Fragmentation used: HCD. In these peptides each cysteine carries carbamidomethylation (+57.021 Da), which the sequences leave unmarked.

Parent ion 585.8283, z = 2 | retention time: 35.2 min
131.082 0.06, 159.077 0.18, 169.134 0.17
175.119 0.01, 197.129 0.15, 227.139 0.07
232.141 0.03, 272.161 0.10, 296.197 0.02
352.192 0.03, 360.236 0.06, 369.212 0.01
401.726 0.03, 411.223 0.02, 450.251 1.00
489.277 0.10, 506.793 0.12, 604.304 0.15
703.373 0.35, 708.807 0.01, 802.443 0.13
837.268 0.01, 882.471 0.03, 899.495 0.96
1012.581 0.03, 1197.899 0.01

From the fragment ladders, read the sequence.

Neutral mass 1169.642 Da (precursor m/z 585.8283, 2+).

Reading from the C-terminal end, the y series starts at water plus a proton (19.018):
y1 175.119: +156.101 = R
y2 232.141: +57.022 = G
y3 360.236: +128.095 = K
y4 489.277: +129.041 = E
y5 604.304: +115.027 = D
y6 703.373: +99.069 = V
y7 802.443: +99.070 = V
y8 899.495: +97.052 = P
y9 1012.581: +113.086 = L/I
From the last y ion up to MH+: 158.07 = possibly A + S, or G + T

The b series goes from the N-terminus, and its starting value is a proton (1.007):
b2 159.077: +158.070 = possibly A + S, or G + T
b3 272.161: +113.084 = L/I
b4 369.212: +97.051 = P

Partial sequence: [158.070 Da]LPVVDEKGR. L is written for L/I.

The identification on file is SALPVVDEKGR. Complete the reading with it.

158.070 = SA (calculated 158.069)
The peptide's calculated mass is 1169.640 Da.

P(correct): 99%
Interpreted peaks:
* 175.119 = y1
* 232.141 = y2
* 360.236 = y3
* 489.277 = y4
* 604.304 = y5
* 703.373 = y6
* 352.192 = y6++
* 802.443 = y7
* 401.726 = y7++
* 899.495 = y8
* 450.251 = y8++
* 1012.581 = y9
* 506.793 = y9++
* 159.077 = b2
* 272.161 = b3
* 369.212 = b4
* 882.471 = y8-NH3
* 131.082 = a2
* 169.134 = internal PV-CO
* 197.129 = internal PV
* 296.197 = internal PVV
* 411.223 = internal PVVD